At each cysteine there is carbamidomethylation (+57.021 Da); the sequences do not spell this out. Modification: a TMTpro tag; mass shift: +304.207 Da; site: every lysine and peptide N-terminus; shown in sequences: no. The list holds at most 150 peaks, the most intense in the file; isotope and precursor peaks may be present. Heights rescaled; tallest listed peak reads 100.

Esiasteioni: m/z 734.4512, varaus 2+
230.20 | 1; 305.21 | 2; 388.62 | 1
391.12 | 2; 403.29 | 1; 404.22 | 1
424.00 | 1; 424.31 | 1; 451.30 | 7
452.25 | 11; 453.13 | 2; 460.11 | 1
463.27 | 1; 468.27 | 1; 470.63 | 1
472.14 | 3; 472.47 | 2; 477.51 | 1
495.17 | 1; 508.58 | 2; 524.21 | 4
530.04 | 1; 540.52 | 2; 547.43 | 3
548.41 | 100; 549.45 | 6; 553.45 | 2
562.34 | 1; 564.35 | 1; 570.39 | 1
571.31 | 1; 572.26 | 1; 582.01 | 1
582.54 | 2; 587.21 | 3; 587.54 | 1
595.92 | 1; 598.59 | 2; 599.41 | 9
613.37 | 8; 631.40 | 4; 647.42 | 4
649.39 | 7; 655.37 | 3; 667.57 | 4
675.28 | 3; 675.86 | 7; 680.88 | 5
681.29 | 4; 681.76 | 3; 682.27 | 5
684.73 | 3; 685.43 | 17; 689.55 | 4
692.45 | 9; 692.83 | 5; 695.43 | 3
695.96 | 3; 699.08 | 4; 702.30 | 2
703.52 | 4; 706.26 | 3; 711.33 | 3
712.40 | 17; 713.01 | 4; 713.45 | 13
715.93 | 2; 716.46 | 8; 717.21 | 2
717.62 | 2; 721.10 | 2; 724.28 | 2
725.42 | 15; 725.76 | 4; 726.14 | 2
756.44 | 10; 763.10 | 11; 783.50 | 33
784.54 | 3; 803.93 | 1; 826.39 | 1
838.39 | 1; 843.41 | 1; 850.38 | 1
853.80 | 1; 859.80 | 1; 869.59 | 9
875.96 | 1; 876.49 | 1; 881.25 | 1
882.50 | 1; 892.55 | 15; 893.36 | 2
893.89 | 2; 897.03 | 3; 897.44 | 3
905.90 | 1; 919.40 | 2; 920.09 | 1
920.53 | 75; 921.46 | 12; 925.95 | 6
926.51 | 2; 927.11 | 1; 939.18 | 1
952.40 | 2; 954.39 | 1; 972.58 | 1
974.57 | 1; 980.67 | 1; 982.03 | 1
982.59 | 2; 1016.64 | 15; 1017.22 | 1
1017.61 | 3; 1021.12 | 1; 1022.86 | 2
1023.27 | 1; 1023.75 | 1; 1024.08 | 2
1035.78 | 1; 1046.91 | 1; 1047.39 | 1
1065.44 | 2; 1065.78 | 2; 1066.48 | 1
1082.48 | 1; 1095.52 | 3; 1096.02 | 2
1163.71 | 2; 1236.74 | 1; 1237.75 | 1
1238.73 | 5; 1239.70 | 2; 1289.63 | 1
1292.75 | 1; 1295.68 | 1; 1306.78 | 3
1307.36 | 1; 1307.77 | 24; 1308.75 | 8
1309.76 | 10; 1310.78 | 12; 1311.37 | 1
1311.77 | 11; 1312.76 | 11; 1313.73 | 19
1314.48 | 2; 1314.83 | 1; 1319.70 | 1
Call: FFLAHPK, 99%
Theoretical neutral mass: 1466.8895 Da; Intensity explained: 48%; Backbone bonds with an ion: 6 of 6; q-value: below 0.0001
Annotation:
y(1)	451.30
b(1)	452.25
b(1)+i	453.13
y(2)	548.41
y(2)+i	549.45
b(2)	599.41
y(3)	685.43
b(3)	712.40
parent-18(2+)	725.42
y(4)	756.44
b(4)	783.50
b(4)+i	784.54
y(5)	869.59
a(5)	892.55
b(5)	920.53
b(5)+i	921.46
y(6)	1016.64
b(6)	1017.61

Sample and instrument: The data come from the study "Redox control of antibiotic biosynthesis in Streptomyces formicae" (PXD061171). organism=Streptomyces formicae. Sample conditions: material: whole-cell biomass; medium: SFM agar; time: 5 days growth. Enzyme: trypsin. For these measurements the instrument was Orbitrap Eclipse and fragmentation was done by CID. Expect fragment mass errors of up to 0.5 m/z.